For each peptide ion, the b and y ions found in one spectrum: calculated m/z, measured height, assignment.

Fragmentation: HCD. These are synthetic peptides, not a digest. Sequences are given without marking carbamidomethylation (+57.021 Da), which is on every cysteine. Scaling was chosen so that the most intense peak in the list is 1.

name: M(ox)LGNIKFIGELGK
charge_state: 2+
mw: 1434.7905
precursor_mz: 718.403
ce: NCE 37
ms2:
- [147.113, 0.25, "y1"]
- [204.134, 0.68, "y2"]
- [261.127, 0.83, "b2"]
- [317.218, 0.54, "y3"]
- [318.148, 0.42, "b3"]
- [446.261, 0.14, "y4"]
- [503.282, 1.00, "y5"]
- [616.366, 0.45, "y6"]
- [763.435, 0.69, "y7"]
- [891.530, 0.09, "y8"]
- [1118.657, 0.09, "y10"]
- [1175.678, 0.31, "y11"]

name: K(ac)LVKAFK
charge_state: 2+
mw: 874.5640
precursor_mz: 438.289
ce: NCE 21
ms2:
- [147.113, 0.55, "y1"]
- [284.197, 0.42, "b2"]
- [294.181, 0.17, "y2"]
- [365.218, 0.19, "y3"]
- [383.265, 0.24, "b3"]
- [493.313, 0.30, "y4"]
- [511.360, 0.06, "b4"]
- [582.397, 0.23, "b5"]
- [592.382, 1.00, "y5"]
- [705.466, 0.27, "y6"]
- [729.466, 0.89, "b6"]

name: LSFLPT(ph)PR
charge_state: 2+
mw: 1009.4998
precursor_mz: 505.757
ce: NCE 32
ms2:
- [175.119, 0.14, "y1"]
- [201.123, 0.31, "b2"]
- [272.172, 1.00, "y2"]
- [275.623, 0.17, "y4^2"]
- [332.165, 0.05, "y5^2"]
- [348.192, 0.17, "b3"]
- [550.238, 0.82, "y4"]
- [663.323, 0.20, "y5"]
- [810.391, 0.21, "y6"]
- [897.423, 0.27, "y7"]

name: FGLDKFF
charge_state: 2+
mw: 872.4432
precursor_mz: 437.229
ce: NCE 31
ms2:
- [166.086, 0.47, "y1"]
- [205.097, 0.90, "b2"]
- [313.155, 0.21, "y2"]
- [433.208, 0.18, "b4"]
- [441.250, 0.35, "y3"]
- [556.277, 0.47, "y4"]
- [561.303, 1.00, "b5"]
- [669.361, 0.33, "y5"]
- [708.372, 0.32, "b6"]
- [726.382, 0.93, "y6"]

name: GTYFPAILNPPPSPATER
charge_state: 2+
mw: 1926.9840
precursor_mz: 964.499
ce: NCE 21
ms2:
- [469.208, 0.03, "b4"]
- [573.299, 0.03, "y5"]
- [730.399, 0.28, "y14^2"]
- [750.382, 0.12, "b7"]
- [803.933, 0.06, "y15^2"]
- [854.437, 0.09, "y8"]
- [863.466, 0.12, "b8"]
- [951.489, 1.00, "y9"]
- [977.509, 0.44, "b9"]
- [1065.532, 0.25, "y10"]
- [1178.616, 0.16, "y11"]
- [1459.790, 0.09, "y14"]

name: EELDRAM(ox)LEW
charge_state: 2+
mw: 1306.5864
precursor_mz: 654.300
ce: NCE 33
ms2:
- [205.097, 1.00, "y1"]
- [259.092, 0.34, "b2"]
- [334.140, 0.06, "y2"]
- [357.674, 0.02, "b6^2"]
- [372.177, 0.02, "b3"]
- [431.192, 0.07, "b7^2"]
- [447.224, 0.03, "y3"]
- [487.734, 0.02, "b8^2"]
- [643.305, 0.13, "b5"]
- [714.342, 0.14, "b6"]
- [821.397, 0.05, "y6"]
- [861.377, 0.53, "b7"]
- [936.424, 0.17, "y7"]
- [974.461, 0.41, "b8"]
- [1049.508, 0.25, "y8"]
- [1103.504, 0.84, "b9"]
- [1178.551, 0.02, "y9"]

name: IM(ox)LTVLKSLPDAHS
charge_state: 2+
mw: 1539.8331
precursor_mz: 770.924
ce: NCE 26
ms2:
- [243.109, 0.62, "y2"]
- [261.127, 0.64, "b2"]
- [314.146, 0.76, "y3"]
- [374.211, 0.29, "b3"]
- [475.258, 0.21, "b4"]
- [526.226, 0.95, "y5"]
- [574.327, 0.29, "b5"]
- [584.322, 0.10, "y11^2"]
- [639.310, 0.19, "y6"]
- [640.864, 0.33, "y12^2"]
- [687.411, 0.24, "b6"]
- [714.382, 0.38, "y13^2"]
- [718.403, 1.00, "b13^2"]
- [726.342, 0.55, "y7"]
- [854.437, 0.52, "y8"]
- [902.538, 0.17, "b8"]
- [967.521, 0.57, "y9"]
- [1015.622, 0.36, "b9"]
- [1066.589, 0.31, "y10"]
- [1167.637, 0.26, "y11"]
- [1227.702, 0.29, "b11"]
- [1280.721, 0.36, "y12"]
- [1298.739, 0.14, "b12"]

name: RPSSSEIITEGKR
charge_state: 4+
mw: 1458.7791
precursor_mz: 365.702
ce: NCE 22
ms2:
- [175.119, 0.11, "y1"]
- [180.621, 0.09, "y3^2"]
- [254.161, 0.26, "b2"]
- [272.836, 0.08, "y7^3"]
- [295.666, 0.40, "y5^2"]
- [303.214, 0.02, "y2"]
- [322.654, 0.03, "b6^2"]
- [341.193, 0.14, "b3"]
- [344.861, 0.05, "y9^3"]
- [352.208, 1.00, "y6^2"]
- [360.235, 0.11, "y3"]
- [408.751, 0.81, "y7^2"]
- [428.225, 0.30, "b4"]
- [429.230, 0.07, "b12^3"]
- [473.272, 0.28, "y8^2"]
- [489.278, 0.24, "y4"]
- [515.257, 0.28, "b5"]
- [516.788, 0.23, "y9^2"]
- [560.304, 0.05, "y10^2"]
- [590.326, 0.78, "y5"]
- [644.300, 0.48, "b6"]
- [703.410, 0.23, "y6"]
- [757.384, 0.03, "b7"]
- [816.494, 0.02, "y7"]